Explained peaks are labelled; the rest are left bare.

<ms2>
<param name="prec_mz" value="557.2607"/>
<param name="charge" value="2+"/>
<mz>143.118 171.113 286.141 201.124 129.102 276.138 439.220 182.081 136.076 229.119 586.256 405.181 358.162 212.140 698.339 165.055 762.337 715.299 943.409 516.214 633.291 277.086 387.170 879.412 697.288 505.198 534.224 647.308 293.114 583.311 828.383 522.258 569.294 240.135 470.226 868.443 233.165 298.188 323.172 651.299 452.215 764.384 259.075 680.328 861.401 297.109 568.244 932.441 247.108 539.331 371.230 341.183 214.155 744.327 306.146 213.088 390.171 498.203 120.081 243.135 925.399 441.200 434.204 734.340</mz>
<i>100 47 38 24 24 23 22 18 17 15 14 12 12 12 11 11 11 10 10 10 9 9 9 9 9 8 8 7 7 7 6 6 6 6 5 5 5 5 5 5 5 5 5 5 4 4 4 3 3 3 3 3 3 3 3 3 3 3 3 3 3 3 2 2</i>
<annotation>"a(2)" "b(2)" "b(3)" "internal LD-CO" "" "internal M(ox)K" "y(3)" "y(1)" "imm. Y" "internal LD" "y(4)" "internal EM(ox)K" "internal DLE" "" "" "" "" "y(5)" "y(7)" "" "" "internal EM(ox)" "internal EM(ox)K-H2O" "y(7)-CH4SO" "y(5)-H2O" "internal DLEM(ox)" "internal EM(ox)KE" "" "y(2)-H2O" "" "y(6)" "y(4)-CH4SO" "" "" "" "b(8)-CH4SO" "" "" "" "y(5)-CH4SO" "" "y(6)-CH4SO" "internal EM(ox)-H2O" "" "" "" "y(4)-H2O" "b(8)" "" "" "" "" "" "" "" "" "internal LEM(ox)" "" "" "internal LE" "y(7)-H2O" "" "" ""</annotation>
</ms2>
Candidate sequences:
#1 GLDLEM(ox)KEY - 0.99
Mods: oxidation on M6; Formula: C48H76N10O18S; Theoretical neutral mass: 1112.5060 Da; Mass error: +0.8 ppm; Share of listed intensity explained: 71%; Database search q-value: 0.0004; Organism: Caenorhabditis elegans; Neutral mass: 1112.507 Da; Order not fixed by the main ion series: G1-L2, K7-E8

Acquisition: Origin (species): Caenorhabditis elegans. The sample: strain: syp-4::ha(ie29); gfp::cosa-1(meIs8); genotype: HA-tagged SYP-4, GFP-tagged COSA-1; material: meiotic nuclei from germline; time: young adult (48 hours after L1); medium: peptone-enriched nematode growth medium with E. coli OP50; treatment: bait: anti-HA antibody (SYP-4::HA); extract: anti-HA immunoprecipitation, in-gel digestion. Digest: chymotrypsin.